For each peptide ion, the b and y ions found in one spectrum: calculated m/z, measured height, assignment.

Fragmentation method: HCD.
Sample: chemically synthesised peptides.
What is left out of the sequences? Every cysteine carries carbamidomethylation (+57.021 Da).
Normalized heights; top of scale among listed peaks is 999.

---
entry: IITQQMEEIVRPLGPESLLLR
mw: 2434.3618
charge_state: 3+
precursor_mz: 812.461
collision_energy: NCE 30
mass_to_charge: [175.119, 227.175, 328.223, 584.340, 625.883, 675.417, 731.959, 796.480, 861.001, 926.522, 990.551, 1054.580, 1094.657, 1105.104, 1161.646]
relInt: [39, 237, 53, 44, 106, 112, 124, 109, 325, 481, 598, 176, 36, 999, 37]
ion: ["y1", "b2", "b3", "b5", "y11^2", "y12^2", "y13^2", "y14^2", "y15^2", "y16^2", "y17^2", "y18^2", "y10", "y19^2", "y20^2"]

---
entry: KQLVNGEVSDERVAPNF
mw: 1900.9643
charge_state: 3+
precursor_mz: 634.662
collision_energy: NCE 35
mass_to_charge: [166.086, 257.161, 280.129, 370.245, 377.182, 448.219, 469.313, 583.356, 640.378, 678.349, 703.389, 727.884, 763.402, 769.420, 832.431, 868.489, 868.950, 947.458, 1034.490, 1070.548]
relInt: [999, 85, 141, 149, 448, 53, 208, 84, 154, 218, 39, 156, 448, 321, 160, 57, 134, 87, 182, 92]
ion: ["y1", "b2", "y2", "b3", "y3", "y4", "b4", "b5", "b6", "b12^2", "y6", "b13^2", "b14^2", "b7", "y7", "b8", "b16^2", "y8", "y9", "b10"]

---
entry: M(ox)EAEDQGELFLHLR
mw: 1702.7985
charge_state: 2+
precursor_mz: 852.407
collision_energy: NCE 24
mass_to_charge: [175.119, 277.085, 288.203, 348.122, 425.262, 477.165, 492.785, 538.346, 556.814, 592.192, 614.328, 678.849, 685.414, 714.367, 720.250, 765.351, 777.272, 778.889, 798.498, 906.315, 927.541, 984.562, 1019.399, 1112.621, 1166.467, 1227.648, 1279.551, 1356.691, 1416.610, 1427.728, 1529.694, 1556.770]
relInt: [450, 858, 561, 777, 994, 440, 17, 731, 70, 606, 68, 73, 619, 634, 207, 27, 78, 100, 592, 191, 192, 999, 132, 735, 144, 682, 110, 490, 151, 363, 129, 33]
ion: ["y1", "b2", "y2", "b3", "y3", "b4", "y8^2", "y4", "y9^2", "b5", "y10^2", "y11^2", "y5", "y12^2", "b6", "b13^2", "b7", "y13^2", "y6", "b8", "y7", "y8", "b9", "y9", "b10", "y10", "b11", "y11", "b12", "y12", "b13", "y13"]

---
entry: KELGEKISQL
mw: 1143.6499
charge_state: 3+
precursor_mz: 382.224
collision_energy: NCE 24
mass_to_charge: [132.102, 214.629, 258.145, 343.198, 371.229, 399.740, 428.250, 443.256, 507.285, 557.293, 685.388, 798.472]
relInt: [818, 31, 101, 47, 352, 311, 308, 999, 530, 484, 200, 98]
ion: ["y1", "b4^2", "b2", "b6^2", "b3", "b7^2", "b4", "b8^2", "b9^2", "b5", "b6", "b7"]

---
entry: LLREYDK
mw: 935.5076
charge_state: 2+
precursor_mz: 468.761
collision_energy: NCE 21
mass_to_charge: [147.113, 227.175, 262.140, 355.677, 383.277, 395.708, 412.219, 425.203, 512.319, 554.246, 675.382, 710.347, 790.409, 823.431]
relInt: [595, 48, 115, 16, 43, 63, 65, 148, 187, 28, 129, 97, 999, 42]
ion: ["y1", "b2", "y2", "y5^2", "b3", "b6^2", "y6^2", "y3", "b4", "y4", "b5", "y5", "b6", "y6"]

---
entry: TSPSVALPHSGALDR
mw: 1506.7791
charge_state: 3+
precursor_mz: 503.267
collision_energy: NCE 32
mass_to_charge: [175.119, 189.087, 266.148, 286.140, 378.193, 403.230, 426.720, 474.267, 483.262, 489.256, 518.780, 531.289, 568.315, 611.831, 618.321, 660.357, 755.379, 852.432, 965.516, 1036.553]
relInt: [673, 377, 197, 35, 173, 130, 999, 60, 185, 42, 336, 221, 324, 516, 524, 302, 132, 997, 76, 94]
ion: ["y1", "b2", "y5^2", "b3", "y7^2", "y3", "y8^2", "y4", "y9^2", "b10^2", "y10^2", "y5", "y11^2", "y12^2", "y6", "y13^2", "y7", "y8", "y9", "y10"]

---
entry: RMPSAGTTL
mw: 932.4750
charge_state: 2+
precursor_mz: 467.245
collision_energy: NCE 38
mass_to_charge: [132.102, 233.150, 236.620, 288.149, 300.650, 351.174, 385.202, 472.234, 543.271, 600.292, 701.340, 802.388]
relInt: [620, 637, 19, 328, 36, 22, 20, 478, 529, 999, 362, 149]
ion: ["y1", "y2", "b4^2", "b2", "b6^2", "b7^2", "b3", "b4", "b5", "b6", "b7", "b8"]

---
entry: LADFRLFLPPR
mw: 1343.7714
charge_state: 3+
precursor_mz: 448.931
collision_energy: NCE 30
mass_to_charge: [175.119, 185.128, 272.172, 300.155, 369.224, 449.785, 482.309, 523.319, 580.832, 585.837, 603.325, 616.351, 629.377, 716.409, 742.461, 863.477, 976.561]
relInt: [51, 64, 24, 5, 158, 19, 47, 999, 641, 5, 13, 788, 41, 12, 45, 76, 4]
ion: ["y1", "b2", "y2", "b3", "y3", "y7^2", "y4", "y8^2", "y9^2", "b10^2", "b5", "y10^2", "y5", "b6", "y6", "b7", "b8"]

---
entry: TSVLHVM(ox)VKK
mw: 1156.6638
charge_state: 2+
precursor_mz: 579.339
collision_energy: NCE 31
mass_to_charge: [147.113, 189.087, 275.208, 288.155, 374.276, 379.223, 392.705, 401.239, 435.765, 485.299, 506.286, 521.312, 528.815, 538.298, 620.380, 637.367, 757.439, 784.402, 870.523, 883.471, 969.591, 1011.566, 1056.623]
relInt: [465, 381, 227, 492, 77, 265, 25, 107, 367, 397, 28, 265, 291, 265, 406, 256, 999, 305, 589, 352, 181, 175, 21]
ion: ["y1", "b2", "y2", "b3", "y3", "y6^2", "b7^2", "b4", "y7^2", "y8^2", "b9^2", "y4", "y9^2", "b5", "y5", "b6", "y6", "b7", "y7", "b8", "y8", "b9", "y9"]

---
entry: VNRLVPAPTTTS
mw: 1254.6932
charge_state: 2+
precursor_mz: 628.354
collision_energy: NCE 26
mass_to_charge: [106.050, 207.098, 214.119, 308.145, 340.216, 370.220, 375.735, 409.193, 424.261, 474.785, 483.304, 506.246, 525.309, 575.833, 577.283, 582.372, 674.336, 679.425, 750.462, 773.404, 847.515, 886.488, 948.562, 1042.589, 1049.610, 1150.658, 1156.632]
relInt: [7, 208, 5, 81, 7, 27, 26, 9, 87, 80, 67, 451, 57, 64, 30, 999, 452, 32, 539, 21, 6, 2, 155, 4, 126, 3, 3]
ion: ["y1", "y2", "b2", "y3", "b6^2", "b3", "b7^2", "y4", "b8^2", "b9^2", "b4", "y5", "b10^2", "b11^2", "y6", "b5", "y7", "b6", "b7", "y8", "b8", "y9", "b9", "y10", "b10", "b11", "y11"]

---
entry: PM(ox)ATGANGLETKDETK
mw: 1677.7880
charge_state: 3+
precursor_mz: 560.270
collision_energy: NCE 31
mass_to_charge: [147.113, 245.095, 248.160, 316.133, 361.190, 377.203, 425.711, 482.253, 492.230, 510.764, 567.786, 594.290, 620.325, 631.815, 651.803, 682.339, 716.303, 716.325, 717.857, 721.373, 850.415, 963.499, 1020.521]
relInt: [380, 223, 784, 204, 274, 180, 107, 75, 390, 193, 122, 135, 220, 57, 98, 999, 396, 396, 64, 554, 568, 75, 91]
ion: ["y1", "b2", "y2", "b3", "y6^2", "y3", "y7^2", "y8^2", "y4", "y9^2", "y10^2", "b12^2", "y5", "y12^2", "b13^2", "y13^2", "b8", "b14^2", "y14^2", "y6", "y7", "y8", "y9"]